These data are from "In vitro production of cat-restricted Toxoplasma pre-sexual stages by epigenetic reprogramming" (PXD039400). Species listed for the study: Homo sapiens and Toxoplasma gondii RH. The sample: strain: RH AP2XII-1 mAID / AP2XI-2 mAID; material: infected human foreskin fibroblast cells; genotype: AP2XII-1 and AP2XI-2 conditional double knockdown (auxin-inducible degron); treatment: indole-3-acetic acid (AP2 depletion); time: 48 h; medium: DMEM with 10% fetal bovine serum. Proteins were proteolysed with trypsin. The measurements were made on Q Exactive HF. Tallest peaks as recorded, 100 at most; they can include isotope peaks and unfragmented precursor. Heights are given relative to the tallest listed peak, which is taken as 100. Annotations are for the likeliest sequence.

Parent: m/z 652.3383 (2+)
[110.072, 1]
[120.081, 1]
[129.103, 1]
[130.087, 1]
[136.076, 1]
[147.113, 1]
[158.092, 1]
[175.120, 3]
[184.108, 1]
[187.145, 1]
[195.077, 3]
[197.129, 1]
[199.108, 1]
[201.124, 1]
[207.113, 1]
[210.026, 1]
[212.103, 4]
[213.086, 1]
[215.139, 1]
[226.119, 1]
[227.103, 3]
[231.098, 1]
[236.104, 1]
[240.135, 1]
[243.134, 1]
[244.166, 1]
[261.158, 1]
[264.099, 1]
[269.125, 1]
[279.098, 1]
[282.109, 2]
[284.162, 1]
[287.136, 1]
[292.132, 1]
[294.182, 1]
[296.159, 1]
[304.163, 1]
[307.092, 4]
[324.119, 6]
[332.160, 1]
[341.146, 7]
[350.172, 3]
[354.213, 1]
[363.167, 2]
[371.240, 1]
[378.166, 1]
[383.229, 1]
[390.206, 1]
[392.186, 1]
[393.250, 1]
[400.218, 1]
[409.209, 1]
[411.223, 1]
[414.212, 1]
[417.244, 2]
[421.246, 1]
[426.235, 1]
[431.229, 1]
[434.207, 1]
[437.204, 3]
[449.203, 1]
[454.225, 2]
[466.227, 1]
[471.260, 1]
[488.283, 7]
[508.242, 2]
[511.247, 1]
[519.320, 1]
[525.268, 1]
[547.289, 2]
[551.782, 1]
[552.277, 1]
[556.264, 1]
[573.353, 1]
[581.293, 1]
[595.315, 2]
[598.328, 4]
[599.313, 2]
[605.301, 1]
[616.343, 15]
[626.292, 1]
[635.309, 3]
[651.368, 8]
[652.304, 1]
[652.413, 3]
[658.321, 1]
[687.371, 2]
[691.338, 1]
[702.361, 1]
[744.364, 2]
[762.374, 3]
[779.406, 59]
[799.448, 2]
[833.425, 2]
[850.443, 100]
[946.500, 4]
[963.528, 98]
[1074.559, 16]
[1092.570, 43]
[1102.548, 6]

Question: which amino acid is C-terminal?
That is arginine (R).

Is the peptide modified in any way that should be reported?
Negative.

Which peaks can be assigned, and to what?
mz,ion
850.443,y7
963.528,y8
779.406,y6
1092.570,y9
1074.559,y9-H2O
616.343,y5
488.283,y4
341.146,b3
324.119,b3-NH3
598.328,y5-H2O
946.500,y8-NH3
212.103,b2
437.204,b4-NH3
227.103,internal PE
195.077,b2-NH3
175.120,y1
762.374,y6-NH3
599.313,y5-NH3
417.244,y3
363.167,internal AYQ
595.315,y10^2+
508.242,b5-NH3
833.425,y7-NH3
136.076,immonium Y
199.108,internal PE-CO
215.139,internal EL-CO
304.163,y2
434.207,internal AYQA
411.223,internal PELA
525.268,b5
292.132,internal YQ
400.218,y3-NH3
243.134,internal EL
471.260,y4-NH3
184.108,a2
287.136,y2-NH3
158.092,y1-NH3
390.206,y6^2+

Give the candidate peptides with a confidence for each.
NPELAYQALER
Confidence: near certain, 99%
Competing matches: none close

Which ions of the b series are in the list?
b2, b3 and b5.

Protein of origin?
Chaperone clpB 1 protein, putative (BN1205_055550, A0A0F7USX6, Toxoplasma gondii), residues 300 to 310 (not unique: other genes encoding it, 1).